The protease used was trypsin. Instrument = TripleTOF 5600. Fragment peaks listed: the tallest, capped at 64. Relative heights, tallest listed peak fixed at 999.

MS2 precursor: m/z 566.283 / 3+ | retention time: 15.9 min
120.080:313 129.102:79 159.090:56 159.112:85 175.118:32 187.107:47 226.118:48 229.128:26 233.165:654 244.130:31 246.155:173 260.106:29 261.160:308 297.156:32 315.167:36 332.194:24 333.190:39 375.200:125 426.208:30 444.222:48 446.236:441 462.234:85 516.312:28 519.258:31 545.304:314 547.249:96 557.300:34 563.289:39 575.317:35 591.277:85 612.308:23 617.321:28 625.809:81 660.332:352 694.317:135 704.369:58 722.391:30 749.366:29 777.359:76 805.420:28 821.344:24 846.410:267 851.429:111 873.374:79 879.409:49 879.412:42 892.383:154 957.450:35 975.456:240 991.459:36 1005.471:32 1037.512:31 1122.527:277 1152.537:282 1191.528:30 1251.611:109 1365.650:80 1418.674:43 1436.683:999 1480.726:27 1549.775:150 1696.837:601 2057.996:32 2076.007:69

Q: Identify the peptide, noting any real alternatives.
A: FLADKFEWDVAEAR
Estimated probability: 99%

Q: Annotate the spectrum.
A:
  175.118 y1+
  246.155 y2+
  375.200 y3+
  446.236 y4+
  545.304 y5+
  660.332 y6+
  846.410 y7+
  975.456 y8+
  1122.527 y9+
  625.809 y10++
  1365.650 y11+
  1436.683 y12+
  1549.775 y13+
  261.160 b2+
  332.194 b3+
  575.317 b5+
  722.391 b6+
  851.429 b7+
  1037.512 b8+
  519.258 b8++
  1152.537 b9+
  1251.611 b10+
  229.128 y2-NH3+
  957.450 y8-H2O+
  1418.674 y12-H2O+
  557.300 b5-H2O+
  704.369 b6-H2O+
  233.165 a2+
  1696.837 precursor+
  244.130 internal DK
  315.167 internal ADK
  462.234 internal ADKF
  120.080 imm. F
  159.090 imm. W

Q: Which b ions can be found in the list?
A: b2, b3, b5, b6, b7, b8, b9 and b10.

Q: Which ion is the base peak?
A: The peak at m/z 1436.683 comes from y12+, that is, the last 12 residues (ADKFEWDVAEAR), charge 1+.